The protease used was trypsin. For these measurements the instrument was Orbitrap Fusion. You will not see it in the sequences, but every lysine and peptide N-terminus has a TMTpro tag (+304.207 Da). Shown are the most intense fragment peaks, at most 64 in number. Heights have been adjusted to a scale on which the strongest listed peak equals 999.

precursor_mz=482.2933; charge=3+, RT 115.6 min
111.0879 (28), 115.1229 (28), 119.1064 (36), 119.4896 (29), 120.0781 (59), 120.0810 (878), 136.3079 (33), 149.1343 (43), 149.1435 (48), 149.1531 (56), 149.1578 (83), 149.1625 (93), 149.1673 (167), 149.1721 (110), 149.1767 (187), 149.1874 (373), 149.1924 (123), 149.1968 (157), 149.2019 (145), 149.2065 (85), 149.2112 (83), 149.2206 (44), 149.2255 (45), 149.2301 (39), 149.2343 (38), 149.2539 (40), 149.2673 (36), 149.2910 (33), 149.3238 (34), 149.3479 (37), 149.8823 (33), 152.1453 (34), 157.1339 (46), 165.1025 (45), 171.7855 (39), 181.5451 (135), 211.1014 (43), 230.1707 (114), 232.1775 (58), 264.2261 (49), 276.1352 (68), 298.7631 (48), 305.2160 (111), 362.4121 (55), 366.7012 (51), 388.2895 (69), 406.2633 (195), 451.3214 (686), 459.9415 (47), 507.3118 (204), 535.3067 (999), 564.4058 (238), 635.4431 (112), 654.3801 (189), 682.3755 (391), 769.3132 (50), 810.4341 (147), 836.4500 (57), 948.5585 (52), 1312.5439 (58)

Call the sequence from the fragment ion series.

Precursor record: m/z 482.2933 | charge 3+ | neutral mass 1443.858 Da.

From the C-terminus, the y series, with water plus one proton (19.018) as its origin:
y1 451.3214: +432.3036 = K(+304.21)
y2 564.4058: +113.0844 = L/I
y3 635.4431: +71.0373 = A
From the last y ion to the intact peptide (MH+): 809.42 = a stretch that the mass alone does not identify

b series, reading in from the N-terminus, initial value a proton (1.007):
b1 406.2633: +405.2560 = T with the terminal +304.21
b2 535.3067: +129.0434 = E
b3 682.3755: +147.0688 = F
b4 810.4341: +128.0586 = Q
Gap between the last b ion and the whole peptide (MH+, less water): 616.42 = a stretch that the mass alone does not identify

The matched sequence, TEFQALK, has a theoretical mass of 1443.858 Da. Caveat: nothing in these steps tells L from I.

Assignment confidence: 0.98
Peak assignments: 535.3067 -> b2; 120.0810 -> imm(F); 451.3214 -> y1; 682.3755 -> b3; 564.4058 -> y2; 507.3118 -> a2; 406.2633 -> b1; 654.3801 -> a3; 810.4341 -> b4; 635.4431 -> y3; 305.2160 -> intact tag; 276.1352 -> FQ internal